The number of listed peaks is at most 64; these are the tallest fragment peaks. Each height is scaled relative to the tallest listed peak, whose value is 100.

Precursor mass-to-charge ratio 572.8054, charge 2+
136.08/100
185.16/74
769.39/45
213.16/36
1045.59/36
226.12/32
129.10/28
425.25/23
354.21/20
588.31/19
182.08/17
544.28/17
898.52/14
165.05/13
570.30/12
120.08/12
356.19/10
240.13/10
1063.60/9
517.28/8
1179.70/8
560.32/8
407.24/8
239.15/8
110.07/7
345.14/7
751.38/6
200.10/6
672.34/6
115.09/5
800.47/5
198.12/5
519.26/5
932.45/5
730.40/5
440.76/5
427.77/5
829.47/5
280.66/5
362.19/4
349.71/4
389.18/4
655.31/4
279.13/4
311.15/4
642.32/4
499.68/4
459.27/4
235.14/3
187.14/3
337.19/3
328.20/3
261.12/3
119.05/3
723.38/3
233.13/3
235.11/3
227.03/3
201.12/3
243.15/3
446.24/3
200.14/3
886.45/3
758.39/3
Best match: IVYPQKAYY
Probability correct: 0.99
PTMs: none
Calculated monoisotopic mass: 1143.5964 Da
Share of listed intensity explained: 61%
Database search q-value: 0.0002
Source protein: Solute carrier family 53 member 1 (XPR1, Q9UBH6)
Position in protein: 551-559
Species: Homo sapiens
Stretches of unproven order: I1-V2, K6-A7
Annotation: 182.08 is y1 | 345.14 is y2 | 544.28 is y4 | 672.34 is y5 | 769.39 is y6 | 932.45 is y7 | 213.16 is b2 | 800.47 is b7 | 655.31 is y5-NH3 | 185.16 is a2 | 198.12 is int PQ-CO | 200.14 is int KA | 226.12 is int PQ | 233.13 is int YP-CO | 235.11 is int AY | 261.12 is int YP | 328.20 is int QKA | 354.21 is int PQK | 389.18 is int YPQ | 425.25 is int PQKA | 517.28 is int YPQK | 588.31 is int PQKAY | 136.08 is Imm-Y

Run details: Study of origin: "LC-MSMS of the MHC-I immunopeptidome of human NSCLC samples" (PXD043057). Sample organism: Homo sapiens. The sample: material: lung tumor tissue; clinical group: non-small cell lung carcinoma; extract: MHC class I immunoprecipitation (W6/32), eluted peptides. Enzyme: none (no digestion step). The spectra were recorded on orbitrap.